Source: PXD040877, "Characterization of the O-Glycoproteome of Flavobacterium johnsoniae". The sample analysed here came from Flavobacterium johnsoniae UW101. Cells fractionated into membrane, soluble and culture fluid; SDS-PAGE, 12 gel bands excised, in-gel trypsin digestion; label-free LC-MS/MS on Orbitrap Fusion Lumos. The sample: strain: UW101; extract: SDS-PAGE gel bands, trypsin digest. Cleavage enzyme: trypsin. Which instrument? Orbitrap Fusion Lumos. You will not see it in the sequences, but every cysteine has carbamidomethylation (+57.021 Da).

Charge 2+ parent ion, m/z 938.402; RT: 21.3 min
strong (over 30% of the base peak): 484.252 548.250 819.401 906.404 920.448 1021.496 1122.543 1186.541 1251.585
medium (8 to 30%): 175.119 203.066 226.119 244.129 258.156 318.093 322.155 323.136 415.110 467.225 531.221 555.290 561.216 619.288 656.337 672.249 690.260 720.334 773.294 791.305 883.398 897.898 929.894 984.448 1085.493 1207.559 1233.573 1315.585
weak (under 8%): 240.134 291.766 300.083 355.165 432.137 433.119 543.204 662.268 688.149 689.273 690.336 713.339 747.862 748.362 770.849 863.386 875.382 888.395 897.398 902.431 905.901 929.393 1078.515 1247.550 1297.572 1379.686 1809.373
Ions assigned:
  1122.543 y10-CH4SO+
  1251.585 y11-CH4SO+
  1021.496 y9-CH4SO+
  920.448 y8-CH4SO+
  484.252 y4-CH4SO+
  1186.541 y10+
  819.401 y7-CH4SO+
  548.250 y4+
  906.404 prec-CH4SO++
  1085.493 y9+
  690.260 b6+
  656.337 y6-CH4SO+
  984.448 y8+
  1315.585 y11+
  883.398 y7+
  258.156 y2-CH4SO+
  720.334 y6+
  555.290 y5-CH4SO+
  672.249 b6-H2O+
  619.288 y5+
  322.155 y2+
  929.894 prec-NH3++
  318.093 b3+
  203.066 b2+
  561.216 b5+
  773.294 b7-H2O+
  415.110 b4-H2O+
  175.119 y1+
  791.305 b7+
  531.221 y4-NH3+
  300.083 b3-H2O+
  433.119 b4+
  929.393 prec-H2O++
  1379.686 y12-CH4SO+
  1297.572 y11-H2O+
  770.849 y13-H2O++
  543.204 b5-H2O+
  662.268 a6+
  713.339 y12-H2O++
Hits: {"DSN(+0.98)DKETTTYTAPEM(+15.99)R": "98%"}
Theoretical neutral mass: 1874.7840 Da; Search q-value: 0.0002; From protein: Hypothetical lipoprotein (Fjoh_0823, A5FLQ8); Taxon: Flavobacterium johnsoniae; Neutral mass: 1874.789 Da